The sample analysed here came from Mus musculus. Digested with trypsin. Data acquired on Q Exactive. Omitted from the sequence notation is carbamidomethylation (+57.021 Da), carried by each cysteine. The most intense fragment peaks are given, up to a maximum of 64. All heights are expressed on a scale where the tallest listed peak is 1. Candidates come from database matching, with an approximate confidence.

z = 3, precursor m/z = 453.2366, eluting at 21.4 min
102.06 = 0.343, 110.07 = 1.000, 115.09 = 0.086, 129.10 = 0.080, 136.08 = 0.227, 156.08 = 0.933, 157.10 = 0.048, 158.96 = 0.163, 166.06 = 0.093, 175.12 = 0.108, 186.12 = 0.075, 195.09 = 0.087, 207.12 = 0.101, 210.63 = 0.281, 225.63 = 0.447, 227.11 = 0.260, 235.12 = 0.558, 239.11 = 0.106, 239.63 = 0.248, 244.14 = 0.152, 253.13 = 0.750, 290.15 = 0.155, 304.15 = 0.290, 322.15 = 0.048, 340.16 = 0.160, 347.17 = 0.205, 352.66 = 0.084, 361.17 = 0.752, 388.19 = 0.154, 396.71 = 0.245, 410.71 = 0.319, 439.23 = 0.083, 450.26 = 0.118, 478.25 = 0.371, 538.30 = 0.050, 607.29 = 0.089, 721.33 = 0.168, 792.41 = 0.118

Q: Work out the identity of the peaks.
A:
102.06	imm. E
110.07	imm. H
156.08	y1
227.11	b2-17
235.12	y2-18
239.63	b4^2
244.14	b2
253.13	y2
304.15	b5^2
322.15	y3-18
340.16	y3
352.66	b6-17^2
361.17	b6^2
410.71	b7^2
439.23	y4
450.26	a4
478.25	b4
538.30	y5
607.29	b5
721.33	b6

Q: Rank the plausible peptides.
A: SRPHENVVVSPH (firm)

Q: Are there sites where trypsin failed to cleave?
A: The peptide contains none.

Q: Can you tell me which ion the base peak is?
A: The ion imm. H accounts for m/z 110.07: the immonium ion of histidine.